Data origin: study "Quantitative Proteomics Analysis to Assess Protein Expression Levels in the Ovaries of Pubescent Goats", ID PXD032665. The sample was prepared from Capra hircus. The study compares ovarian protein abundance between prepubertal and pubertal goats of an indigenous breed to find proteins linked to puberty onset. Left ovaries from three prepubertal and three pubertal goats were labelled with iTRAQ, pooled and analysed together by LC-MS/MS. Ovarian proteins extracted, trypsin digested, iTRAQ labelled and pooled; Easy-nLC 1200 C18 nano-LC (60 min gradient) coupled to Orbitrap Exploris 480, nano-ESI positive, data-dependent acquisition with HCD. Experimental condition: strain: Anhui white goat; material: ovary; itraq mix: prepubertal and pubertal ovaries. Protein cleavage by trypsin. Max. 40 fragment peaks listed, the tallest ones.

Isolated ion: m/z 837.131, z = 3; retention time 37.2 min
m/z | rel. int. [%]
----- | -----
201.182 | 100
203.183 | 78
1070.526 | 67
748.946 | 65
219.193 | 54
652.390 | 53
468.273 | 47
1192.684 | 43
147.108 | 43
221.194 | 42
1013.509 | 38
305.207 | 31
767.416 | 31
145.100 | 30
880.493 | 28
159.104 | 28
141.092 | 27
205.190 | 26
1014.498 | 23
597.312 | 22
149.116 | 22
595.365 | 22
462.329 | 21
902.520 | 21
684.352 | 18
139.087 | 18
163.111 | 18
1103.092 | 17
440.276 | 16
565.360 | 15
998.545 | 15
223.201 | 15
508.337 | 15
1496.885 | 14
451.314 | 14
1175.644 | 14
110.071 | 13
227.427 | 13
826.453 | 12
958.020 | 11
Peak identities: 748.946 = y8 2+, 468.273 = b1, 1013.509 = b6, 767.416 = y4, 880.493 = y5, 597.312 = b2, 595.365 = y3, 902.520 = int. PSK(itraq8)LD(cam), 684.352 = b3, 440.276 = a1, 508.337 = y2, 1496.885 = y8, 451.314 = y1, 958.020 = b11 2+
Likeliest peptide: (itraq8)-YESLTDPSK(itraq8)LD(cam)SGK(itraq8) - 85%
PTMs: an iTRAQ 8-plex tag on the N-terminus, an iTRAQ 8-plex tag on K9, carbamidomethylation on D11 and an iTRAQ 8-plex tag on K14; Backbone bonds with an ion: 9 of 13; Observed mass: 2508.371 Da; Order not shown by the fragments: L4-D6, P7-K9